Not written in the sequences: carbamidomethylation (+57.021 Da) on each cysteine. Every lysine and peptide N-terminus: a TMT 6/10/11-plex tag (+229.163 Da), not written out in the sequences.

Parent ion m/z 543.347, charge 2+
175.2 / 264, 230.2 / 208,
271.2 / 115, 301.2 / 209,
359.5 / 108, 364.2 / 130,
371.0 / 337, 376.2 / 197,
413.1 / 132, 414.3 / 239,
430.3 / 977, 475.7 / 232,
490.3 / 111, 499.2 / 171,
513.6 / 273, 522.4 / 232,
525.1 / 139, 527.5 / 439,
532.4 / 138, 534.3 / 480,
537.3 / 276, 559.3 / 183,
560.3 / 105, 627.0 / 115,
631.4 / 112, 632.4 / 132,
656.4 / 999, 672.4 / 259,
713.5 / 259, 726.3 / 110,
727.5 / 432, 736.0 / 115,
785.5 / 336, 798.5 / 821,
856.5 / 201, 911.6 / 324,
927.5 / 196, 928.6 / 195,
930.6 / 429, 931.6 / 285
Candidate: EALLAALR
Confidence: 0.98
Close rivals: -
Calculated mass: 1084.6807 Da | Precursor neutral mass: 1084.679 Da | Residues the ladder does not order: L3-A6
Identified fragments:
175.2 / 264 [y1], 230.2 / 208 [unassigned],
271.2 / 115 [y2-NH3], 301.2 / 209 [unassigned],
359.5 / 108 [unassigned], 364.2 / 130 [y7^2+],
371.0 / 337 [unassigned], 376.2 / 197 [unassigned],
413.1 / 132 [unassigned], 414.3 / 239 [unassigned],
430.3 / 977 [y4 or b2], 475.7 / 232 [unassigned],
490.3 / 111 [unassigned], 499.2 / 171 [unassigned],
513.6 / 273 [unassigned], 522.4 / 232 [unassigned],
525.1 / 139 [unassigned], 527.5 / 439 [unassigned],
532.4 / 138 [unassigned], 534.3 / 480 [p-H2O^2+],
537.3 / 276 [unassigned], 559.3 / 183 [unassigned],
560.3 / 105 [unassigned], 627.0 / 115 [unassigned],
631.4 / 112 [unassigned], 632.4 / 132 [unassigned],
656.4 / 999 [y6], 672.4 / 259 [unassigned],
713.5 / 259 [unassigned], 726.3 / 110 [unassigned],
727.5 / 432 [y7], 736.0 / 115 [unassigned],
785.5 / 336 [unassigned], 798.5 / 821 [b6],
856.5 / 201 [unassigned], 911.6 / 324 [b7],
927.5 / 196 [unassigned], 928.6 / 195 [unassigned],
930.6 / 429 [unassigned], 931.6 / 285 [unassigned]

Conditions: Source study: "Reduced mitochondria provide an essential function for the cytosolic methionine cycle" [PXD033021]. The biological material was derived from Paratrimastix pyriformis. Conditions of this sample: material: cells; tmt channels: differential centrifugation subcellular fractions (LOPIT). Cleavage enzyme: trypsin. Precursors were fragmented using CID; instrument: Orbitrap Fusion. Fragments were measured at unit resolution, so match them within 0.5 m/z.